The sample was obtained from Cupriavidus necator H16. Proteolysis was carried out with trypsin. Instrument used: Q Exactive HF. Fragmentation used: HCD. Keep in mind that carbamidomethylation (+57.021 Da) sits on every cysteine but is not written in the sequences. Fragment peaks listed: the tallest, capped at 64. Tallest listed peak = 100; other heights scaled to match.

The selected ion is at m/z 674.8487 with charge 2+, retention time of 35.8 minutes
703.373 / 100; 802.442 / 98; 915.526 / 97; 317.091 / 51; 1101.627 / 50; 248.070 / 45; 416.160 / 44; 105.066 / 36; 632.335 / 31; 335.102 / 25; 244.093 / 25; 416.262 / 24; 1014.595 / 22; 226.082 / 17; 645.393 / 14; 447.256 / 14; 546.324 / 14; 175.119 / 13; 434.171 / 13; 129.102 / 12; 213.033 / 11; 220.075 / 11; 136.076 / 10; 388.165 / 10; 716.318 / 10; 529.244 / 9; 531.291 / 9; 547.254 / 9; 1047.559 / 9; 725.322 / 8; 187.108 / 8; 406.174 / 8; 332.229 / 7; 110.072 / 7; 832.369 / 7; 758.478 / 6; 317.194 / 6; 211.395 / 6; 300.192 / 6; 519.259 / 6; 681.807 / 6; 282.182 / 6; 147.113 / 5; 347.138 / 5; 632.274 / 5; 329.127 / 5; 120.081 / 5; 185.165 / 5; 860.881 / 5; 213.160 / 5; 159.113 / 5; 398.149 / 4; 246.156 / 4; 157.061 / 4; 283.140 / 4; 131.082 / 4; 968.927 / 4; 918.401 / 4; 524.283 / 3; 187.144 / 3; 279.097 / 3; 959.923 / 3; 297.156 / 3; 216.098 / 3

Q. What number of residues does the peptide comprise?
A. Residue count: 13.

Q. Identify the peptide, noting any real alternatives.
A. SCSVLVATDVAAR
ID confidence: very high
Other possibilities: none

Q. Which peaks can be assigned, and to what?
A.
y_7: 703.373
y_8: 802.442
y_9: 915.526
b_3-H2O: 317.091
y_11: 1101.627
b_2: 248.070
b_4-H2O: 416.160
y_6: 632.335
b_3: 335.102
y_4: 416.262
y_10: 1014.595
y_1: 175.119
b_4: 434.171
a_2: 220.075
b_5-H2O: 529.244
y_5: 531.291
b_5: 547.254
int(SV): 187.108
a_4: 406.174
y_3: 317.194
int(SVL): 300.192
a_5: 519.259
int(SVL-H2O): 282.182
int(CSV): 347.138
int(CSV-H2O): 329.127
int(VL-CO): 185.165
int(VL): 213.160
int(SV-CO): 159.113
y_2: 246.156

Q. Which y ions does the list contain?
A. y1, y2, y3, y4, y5, y6, y7, y8, y9, y10 and y11.

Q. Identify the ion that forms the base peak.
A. That peak, m/z 703.373, is y_7: the last 7 residues (ATDVAAR), charge 1+.

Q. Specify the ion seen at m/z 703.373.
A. The identity of the m/z 703.373 peak is y_7: the last 7 residues (ATDVAAR), charge 1+.

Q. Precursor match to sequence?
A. Computed m/z 674.8481, giving +0.9 ppm error.